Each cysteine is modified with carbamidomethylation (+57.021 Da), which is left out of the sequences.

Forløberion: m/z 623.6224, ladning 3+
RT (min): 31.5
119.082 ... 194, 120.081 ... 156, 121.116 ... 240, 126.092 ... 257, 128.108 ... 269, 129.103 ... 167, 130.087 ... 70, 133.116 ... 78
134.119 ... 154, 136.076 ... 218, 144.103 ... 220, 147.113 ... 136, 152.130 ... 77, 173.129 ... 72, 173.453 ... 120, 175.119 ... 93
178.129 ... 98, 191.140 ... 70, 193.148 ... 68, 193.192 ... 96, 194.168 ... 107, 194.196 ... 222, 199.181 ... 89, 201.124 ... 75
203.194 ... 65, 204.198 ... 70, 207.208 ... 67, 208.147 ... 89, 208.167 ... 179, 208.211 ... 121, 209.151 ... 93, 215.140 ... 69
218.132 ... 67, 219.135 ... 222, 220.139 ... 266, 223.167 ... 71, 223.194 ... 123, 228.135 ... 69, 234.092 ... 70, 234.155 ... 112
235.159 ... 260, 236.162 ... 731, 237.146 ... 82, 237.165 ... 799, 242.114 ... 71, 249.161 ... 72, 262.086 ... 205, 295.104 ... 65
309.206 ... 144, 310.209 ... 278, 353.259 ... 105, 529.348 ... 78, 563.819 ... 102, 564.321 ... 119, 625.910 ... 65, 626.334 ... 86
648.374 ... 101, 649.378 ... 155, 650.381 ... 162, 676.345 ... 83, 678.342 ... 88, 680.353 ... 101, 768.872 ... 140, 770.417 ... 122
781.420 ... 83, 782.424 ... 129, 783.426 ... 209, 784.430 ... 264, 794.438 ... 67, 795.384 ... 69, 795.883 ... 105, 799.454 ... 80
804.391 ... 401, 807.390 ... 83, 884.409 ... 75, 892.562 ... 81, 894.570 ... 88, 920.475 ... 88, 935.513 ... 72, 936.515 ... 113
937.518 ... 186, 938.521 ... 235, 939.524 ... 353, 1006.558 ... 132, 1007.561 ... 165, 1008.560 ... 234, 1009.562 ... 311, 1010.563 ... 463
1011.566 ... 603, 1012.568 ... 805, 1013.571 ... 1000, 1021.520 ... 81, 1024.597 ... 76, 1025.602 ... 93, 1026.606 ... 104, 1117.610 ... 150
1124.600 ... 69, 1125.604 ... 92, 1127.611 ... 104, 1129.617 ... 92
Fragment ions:
804.39,y14++
136.08,immonium Y
262.09,b2
129.10,y1-H2O
768.87,y13++
147.11,y1
795.88,y14-NH3++
920.48,y8
678.34,y12-H2O++
807.39,y7
1021.52,y9
884.41,y15++
130.09,y1-NH3
234.09,a2
795.38,y14-H2O++
Match: TCAYTNHTIM[Oxidation]AEALEK
Reliability: probable
Molecular formula: C78H125N21O28S2
Intensity explained: 12%
Backbone bonds with an ion: 7 of 15
Precursor neutral mass: 1867.845 Da
Order taken from the database: Y4-H7, M10-E15

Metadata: Recorded for this sample: organism: mouse cecal microbiota; treatment: 100% U-13C glucose labelling; medium: deoxygenated M9 medium with 0.3 g/L sodium thioglycolate; setting: anaerobic incubation. Proteolytic enzyme: trypsin. These are HCD spectra acquired on Orbitrap Fusion Lumos.